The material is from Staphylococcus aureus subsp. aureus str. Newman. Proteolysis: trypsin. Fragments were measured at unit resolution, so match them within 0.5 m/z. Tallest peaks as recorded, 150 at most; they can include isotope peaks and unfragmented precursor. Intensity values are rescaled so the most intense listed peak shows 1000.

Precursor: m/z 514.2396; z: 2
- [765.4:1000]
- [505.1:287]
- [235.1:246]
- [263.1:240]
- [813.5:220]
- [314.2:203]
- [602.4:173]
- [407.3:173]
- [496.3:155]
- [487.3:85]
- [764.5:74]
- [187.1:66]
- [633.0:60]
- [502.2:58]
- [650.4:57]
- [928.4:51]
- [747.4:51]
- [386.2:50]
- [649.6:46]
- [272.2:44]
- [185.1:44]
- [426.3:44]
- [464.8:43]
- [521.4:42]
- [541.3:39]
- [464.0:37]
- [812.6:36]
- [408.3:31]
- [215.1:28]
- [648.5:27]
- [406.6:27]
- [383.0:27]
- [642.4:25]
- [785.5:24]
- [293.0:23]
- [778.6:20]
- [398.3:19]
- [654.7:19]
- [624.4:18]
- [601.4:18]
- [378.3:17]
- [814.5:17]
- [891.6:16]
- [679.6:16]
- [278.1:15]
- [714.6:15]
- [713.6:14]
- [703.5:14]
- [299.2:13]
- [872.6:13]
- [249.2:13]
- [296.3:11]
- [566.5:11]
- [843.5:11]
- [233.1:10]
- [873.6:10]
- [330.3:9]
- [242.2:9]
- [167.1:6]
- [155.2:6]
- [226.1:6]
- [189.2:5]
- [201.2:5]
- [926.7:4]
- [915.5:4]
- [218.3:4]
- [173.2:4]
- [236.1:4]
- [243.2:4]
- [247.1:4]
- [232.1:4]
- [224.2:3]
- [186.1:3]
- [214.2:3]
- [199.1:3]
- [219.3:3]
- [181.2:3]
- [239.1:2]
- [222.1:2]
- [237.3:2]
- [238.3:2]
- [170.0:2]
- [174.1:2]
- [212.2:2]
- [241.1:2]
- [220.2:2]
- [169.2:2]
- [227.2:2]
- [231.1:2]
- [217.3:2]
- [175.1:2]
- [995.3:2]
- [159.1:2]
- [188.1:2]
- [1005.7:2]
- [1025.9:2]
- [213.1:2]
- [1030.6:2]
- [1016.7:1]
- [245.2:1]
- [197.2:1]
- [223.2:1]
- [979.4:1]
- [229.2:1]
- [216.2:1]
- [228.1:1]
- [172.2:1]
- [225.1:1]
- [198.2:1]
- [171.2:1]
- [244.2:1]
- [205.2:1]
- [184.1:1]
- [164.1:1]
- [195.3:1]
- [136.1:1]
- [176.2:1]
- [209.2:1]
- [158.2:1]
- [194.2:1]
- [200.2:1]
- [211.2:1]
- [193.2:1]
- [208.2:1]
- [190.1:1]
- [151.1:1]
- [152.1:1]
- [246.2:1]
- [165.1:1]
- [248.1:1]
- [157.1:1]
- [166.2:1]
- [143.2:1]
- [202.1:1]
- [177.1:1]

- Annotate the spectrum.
  185.1 y1 +R(+10.01); 386.2 y3 +SN; 487.3 y4 +T; 602.4 y5 +D; 765.4 y6 +Y; 928.4 y7 +Y; 464.8 y7 2+; 263.1 b2 +VY; 426.3 b3 +Y; 541.3 b4 +D; 642.4 b5 +T; 747.4 y6-H2O; 235.1 a2; 505.1 p-H2O 2+

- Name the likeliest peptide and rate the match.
  VYYDTSNR(+10.01), very high

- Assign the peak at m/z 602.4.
  m/z 602.4 is identified as y5, representing the last 5 residues (DTSNR), charge 1+.

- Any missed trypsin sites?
  Missed sites: 0.

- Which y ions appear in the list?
  y1, y3, y4, y5, y6 and y7.